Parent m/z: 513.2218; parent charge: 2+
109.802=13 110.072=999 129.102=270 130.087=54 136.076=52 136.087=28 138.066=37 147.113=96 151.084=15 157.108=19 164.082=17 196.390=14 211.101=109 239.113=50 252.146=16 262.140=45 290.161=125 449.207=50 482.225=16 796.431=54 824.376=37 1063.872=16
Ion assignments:
ion	m/z
y1+ +K	147.113
y2+ +D	262.140
b2+ +HT	239.113
y1-H2O+	129.102
y1-NH3+	130.087
y7-CH4SO+	824.376
Imm-H	110.072
Imm-Y	136.076
Possible sequences: {"HTM[Oxidation]NTYDK": "90%"}
PTMs: oxidation on M3; Formula: C42H64N12O16S; Calculated monoisotopic mass: 1024.4284 Da; From protein: FMN reductase (NADPH) (nfrA1, P39605); Position in protein: 196-203; Neutral mass: 1024.429 Da

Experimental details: Taxon: Bacillus subtilis subsp. subtilis str. 168. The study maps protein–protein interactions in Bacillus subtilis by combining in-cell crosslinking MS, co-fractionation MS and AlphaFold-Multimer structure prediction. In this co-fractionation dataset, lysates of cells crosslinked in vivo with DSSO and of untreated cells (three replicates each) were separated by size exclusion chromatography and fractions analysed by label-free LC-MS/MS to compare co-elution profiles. Experimental condition: strain: 168. Protein digestion was performed with trypsin. Which instrument? Q Exactive.